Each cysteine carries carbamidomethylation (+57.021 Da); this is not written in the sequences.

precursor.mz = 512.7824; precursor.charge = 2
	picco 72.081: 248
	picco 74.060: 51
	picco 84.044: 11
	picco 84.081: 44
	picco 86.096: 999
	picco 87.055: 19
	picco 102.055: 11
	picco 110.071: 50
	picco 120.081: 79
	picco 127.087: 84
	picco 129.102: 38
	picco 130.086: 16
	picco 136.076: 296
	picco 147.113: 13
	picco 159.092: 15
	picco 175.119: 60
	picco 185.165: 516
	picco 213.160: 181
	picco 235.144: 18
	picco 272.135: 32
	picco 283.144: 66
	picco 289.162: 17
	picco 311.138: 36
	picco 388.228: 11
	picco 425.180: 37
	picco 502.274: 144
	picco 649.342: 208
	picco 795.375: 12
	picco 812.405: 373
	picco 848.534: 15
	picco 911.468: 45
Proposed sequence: IVYFNVNR
How sure: 99%
Other contenders: none
Modifications: none | Calculated mass: 1023.5502 Da | Intensity explained: 90% | Bonds covered: 7 of 7 | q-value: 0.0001 | Observed mass: 1023.550 Da | Stretches of unproven order: none
Fragment annotation: [(175.12, "y(1)"), (289.16, "y(2)"), (388.23, "y(3)"), (502.27, "y(4)"), (649.34, "y(5)"), (812.41, "y(6)"), (911.47, "y(7)"), (213.16, "b(2)"), (272.14, "y(2)-NH3"), (795.38, "y(6)-NH3"), (185.17, "a(2)"), (283.14, "int. YF-CO"), (311.14, "int. YF"), (425.18, "int. YFN"), (72.08, "imm. V"), (86.10, "imm. L/I"), (87.06, "imm. N"), (120.08, "imm. F"), (136.08, "imm. Y")]

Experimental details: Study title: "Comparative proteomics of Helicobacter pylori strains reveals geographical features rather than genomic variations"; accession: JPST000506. Experimental condition: organism: Helicobacter pylori. Peptides were generated by digestion with trypsin.